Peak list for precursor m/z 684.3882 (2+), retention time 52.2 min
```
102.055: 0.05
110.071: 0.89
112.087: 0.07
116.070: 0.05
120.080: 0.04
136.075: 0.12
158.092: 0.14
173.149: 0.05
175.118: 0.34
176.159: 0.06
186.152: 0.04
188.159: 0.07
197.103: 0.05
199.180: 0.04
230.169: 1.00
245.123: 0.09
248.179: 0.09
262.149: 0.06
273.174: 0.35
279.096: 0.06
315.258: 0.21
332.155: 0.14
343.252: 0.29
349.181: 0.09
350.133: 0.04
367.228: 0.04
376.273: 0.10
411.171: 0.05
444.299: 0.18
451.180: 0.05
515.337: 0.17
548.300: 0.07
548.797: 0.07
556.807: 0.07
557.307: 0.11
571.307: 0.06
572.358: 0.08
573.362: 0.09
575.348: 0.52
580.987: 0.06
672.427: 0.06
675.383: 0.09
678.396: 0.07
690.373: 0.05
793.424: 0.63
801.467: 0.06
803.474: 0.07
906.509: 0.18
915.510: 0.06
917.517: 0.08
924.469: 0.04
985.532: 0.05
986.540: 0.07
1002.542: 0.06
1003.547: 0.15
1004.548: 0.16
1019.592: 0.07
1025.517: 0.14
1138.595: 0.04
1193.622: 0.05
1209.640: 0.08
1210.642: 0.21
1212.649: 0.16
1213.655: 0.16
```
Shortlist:
- [TMT6plex]-LTAYDLISSR [0.99]
Modified residues: a TMT 6/10/11-plex tag on the N-terminus
Mass error: -3.0 ppm
Taxon: Mus musculus
Stretches of unproven order: none
Marked peaks: 230.17 (cleaved tag) | 793.42 (b5) | 575.35 (y5) | 175.12 (y1) | 343.25 (b1) | 315.26 (a1) | 906.51 (b6) | 444.30 (b2) | 515.34 (b3) | 158.09 (y1-NH3) | 1025.52 (y9) | 332.16 (y3-NH3) | 136.08 (immonium Y) | 245.12 (y2-NH3) | 349.18 (y3) | 675.38 (parent-H2O²⁺) | 1019.59 (b7) | 678.40 (b4) | 112.09 (immonium R-NH3) | 279.10 (YD internal) | 262.15 (y2) | 451.18 (TAYD internal) | 690.37 (y6) | 350.13 (AYD internal) | 924.47 (y8)

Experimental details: The sample material stems from Mus musculus. Streptavidin pull-down of p110δ-AviTag or control from lysates; in-gel trypsin digestion; TMT10plex labelling; high-pH reversed-phase fractionation; nLC-MS/MS on Q Exactive Plus with HCD. Experimental condition: material: CD4+ T cell blasts; extract: streptavidin affinity purification; mixed: p110δ-AviTag vs control pull-down, unstimulated vs TCR-stimulated. Digestion was done with trypsin. The spectra come from Q Exactive Plus, and fragmentation was by HCD.